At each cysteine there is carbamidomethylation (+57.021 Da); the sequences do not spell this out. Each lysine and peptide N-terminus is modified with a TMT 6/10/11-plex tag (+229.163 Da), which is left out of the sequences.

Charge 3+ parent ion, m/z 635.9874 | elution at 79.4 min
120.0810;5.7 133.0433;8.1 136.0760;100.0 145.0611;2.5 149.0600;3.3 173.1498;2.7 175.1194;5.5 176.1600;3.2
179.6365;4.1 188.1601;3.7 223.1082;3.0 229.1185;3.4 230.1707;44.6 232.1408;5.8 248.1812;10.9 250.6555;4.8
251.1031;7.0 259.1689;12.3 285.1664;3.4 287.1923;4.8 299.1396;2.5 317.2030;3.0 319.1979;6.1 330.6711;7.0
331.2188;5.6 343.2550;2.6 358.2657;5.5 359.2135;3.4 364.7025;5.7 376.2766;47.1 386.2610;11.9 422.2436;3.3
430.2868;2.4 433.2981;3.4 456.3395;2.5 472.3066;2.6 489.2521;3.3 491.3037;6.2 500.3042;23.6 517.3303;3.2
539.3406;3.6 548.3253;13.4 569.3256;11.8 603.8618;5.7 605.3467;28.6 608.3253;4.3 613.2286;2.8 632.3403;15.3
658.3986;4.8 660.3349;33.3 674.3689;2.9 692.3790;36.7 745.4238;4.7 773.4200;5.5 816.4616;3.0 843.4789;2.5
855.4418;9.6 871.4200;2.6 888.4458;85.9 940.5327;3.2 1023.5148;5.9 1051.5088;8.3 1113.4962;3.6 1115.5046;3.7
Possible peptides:
  GVNCIDYYSGGDK (confidence 0.99)
Elemental formula: C77[13C]8H130N18[15N]2O27S
Monoisotopic mass: 1904.9344 Da
Precursor mass error: +3.1 ppm
Bonds covered: 12 of 12
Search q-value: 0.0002
Protein: Coatomer subunit beta' (Copb2, O55029)
Identified fragments: 376.2766 (y1), 491.3037 (y2), 548.3253 (y3), 605.3467 (y4), 692.3790 (y5), 855.4418 (y6), 287.1923 (b1), 386.2610 (b2), 500.3042 (b3), 660.3349 (b4), 773.4200 (b5), 888.4458 (b6), 1051.5088 (b7), 674.3689 (y5-H2O), 871.4200 (b6-NH3), 358.2657 (a2), 472.3066 (a3), 632.3403 (a4), 745.4238 (a5), 1023.5148 (a7), 145.0611 (internal-SG), 223.1082 (internal-YS-CO), 229.1185 (internal-ID), 251.1031 (internal-YS), 133.0433 (immonium C(cam)), 136.0760 (immonium Y), 230.1707 (intact tag)

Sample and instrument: Taxon: Mus musculus. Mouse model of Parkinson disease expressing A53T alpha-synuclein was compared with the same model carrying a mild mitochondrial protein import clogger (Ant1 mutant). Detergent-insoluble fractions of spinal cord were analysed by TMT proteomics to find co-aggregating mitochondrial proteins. Recorded for this sample: material: spinal cord, Triton X-100 insoluble fraction; extract: 0.5% Triton X-100 insoluble fraction. Protease: trypsin. Acquired on Orbitrap Fusion Lumos.